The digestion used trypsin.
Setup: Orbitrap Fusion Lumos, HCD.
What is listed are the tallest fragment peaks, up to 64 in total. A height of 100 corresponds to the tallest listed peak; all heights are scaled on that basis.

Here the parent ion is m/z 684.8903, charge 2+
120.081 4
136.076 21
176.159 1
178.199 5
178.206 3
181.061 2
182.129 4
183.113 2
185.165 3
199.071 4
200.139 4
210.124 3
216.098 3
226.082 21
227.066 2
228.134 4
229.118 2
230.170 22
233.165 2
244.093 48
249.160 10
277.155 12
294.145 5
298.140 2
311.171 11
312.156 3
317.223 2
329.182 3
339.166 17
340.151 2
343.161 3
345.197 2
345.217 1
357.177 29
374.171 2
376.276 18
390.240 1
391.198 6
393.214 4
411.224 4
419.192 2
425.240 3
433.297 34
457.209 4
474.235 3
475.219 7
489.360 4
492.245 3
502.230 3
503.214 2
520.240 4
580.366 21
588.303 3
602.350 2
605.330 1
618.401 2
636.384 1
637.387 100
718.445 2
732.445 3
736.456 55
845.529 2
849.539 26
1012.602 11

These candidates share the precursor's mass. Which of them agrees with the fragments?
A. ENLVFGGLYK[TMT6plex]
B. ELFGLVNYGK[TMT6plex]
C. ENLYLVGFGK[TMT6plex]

C = ENLYLVGFGK[TMT6plex]. Matched b and y ion counts: 4 for A, 2 for B and 10 for C.

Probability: 99%
What each peak is: 120.081 [immonium F], 136.076 [immonium Y], 200.139 [internal-NL-CO], 216.098 [a(2)], 226.082 [b(2)-H2O], 227.066 [b(2)-NH3], 228.134 [internal-NL], 230.170 [intact tag], 244.093 [b(2)], 249.160 [internal-LY-CO], 277.155 [internal-LY], 329.182 [a(3)], 339.166 [b(3)-H2O], 340.151 [b(3)-NH3], 357.177 [b(3)], 376.276 [y(1)], 390.240 [internal-LYL], 391.198 [internal-NLY], 433.297 [y(2)], 492.245 [a(4)], 502.230 [b(4)-H2O], 503.214 [b(4)-NH3], 520.240 [b(4)], 580.366 [y(3)], 637.387 [y(4)], 736.456 [y(5)], 849.539 [y(6)], 1012.602 [y(7)]